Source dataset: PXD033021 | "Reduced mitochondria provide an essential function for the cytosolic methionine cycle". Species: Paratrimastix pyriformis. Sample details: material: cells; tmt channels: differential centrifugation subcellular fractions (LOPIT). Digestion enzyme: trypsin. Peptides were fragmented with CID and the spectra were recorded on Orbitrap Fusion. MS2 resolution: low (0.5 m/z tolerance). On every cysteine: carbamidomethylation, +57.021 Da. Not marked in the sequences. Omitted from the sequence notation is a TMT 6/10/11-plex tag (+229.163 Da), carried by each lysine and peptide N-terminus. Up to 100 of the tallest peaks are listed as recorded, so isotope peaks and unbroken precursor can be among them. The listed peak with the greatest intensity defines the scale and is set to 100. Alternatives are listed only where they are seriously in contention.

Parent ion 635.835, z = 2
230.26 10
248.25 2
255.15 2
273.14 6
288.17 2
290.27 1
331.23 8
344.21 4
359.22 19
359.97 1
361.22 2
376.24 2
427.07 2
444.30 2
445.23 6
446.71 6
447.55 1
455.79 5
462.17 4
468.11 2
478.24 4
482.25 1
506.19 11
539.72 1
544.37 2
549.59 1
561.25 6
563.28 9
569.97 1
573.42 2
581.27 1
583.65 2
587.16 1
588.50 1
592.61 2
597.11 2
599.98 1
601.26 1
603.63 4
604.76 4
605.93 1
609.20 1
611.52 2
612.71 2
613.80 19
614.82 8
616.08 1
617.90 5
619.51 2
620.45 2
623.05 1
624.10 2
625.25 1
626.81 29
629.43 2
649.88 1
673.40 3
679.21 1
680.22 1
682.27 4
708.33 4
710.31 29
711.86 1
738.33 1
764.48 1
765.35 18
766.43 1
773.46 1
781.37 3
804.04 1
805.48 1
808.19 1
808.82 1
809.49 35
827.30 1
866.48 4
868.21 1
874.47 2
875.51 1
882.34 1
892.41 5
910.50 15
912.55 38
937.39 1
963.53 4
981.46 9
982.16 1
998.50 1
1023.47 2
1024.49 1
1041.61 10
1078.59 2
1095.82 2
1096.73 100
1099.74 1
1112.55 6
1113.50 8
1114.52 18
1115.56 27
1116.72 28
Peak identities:
m/z 462.17: y4+
m/z 561.25: y5+
m/z 708.33: y6+
m/z 765.35: y7+
m/z 912.55: y8+
m/z 359.22: b1+
m/z 506.19: b2+
m/z 563.28: b3+
m/z 710.31: b4+
m/z 809.49: b5+
m/z 910.50: b6+
m/z 981.46: b7+
m/z 273.14: y2-NH3+
m/z 344.21: y3-NH3+
m/z 445.23: y4-NH3+
m/z 892.41: b6-H2O+
m/z 963.53: b7-H2O+
m/z 331.23: a1+
m/z 478.24: a2+
m/z 682.27: a4+
m/z 781.37: a5+
m/z 626.81: precursor-H2O++
m/z 766.43: y7+ 13C
Peptide call: EFGFVTADR
Estimated confidence: very strong, 99%
Lower-ranked matches: none found
Molecular formula: C55[13C]4H88N13[15N]O17; Monoisotopic mass: 1269.6556 Da; Observed mass: 1269.655 Da; Residues whose order the peaks leave open: D8-R9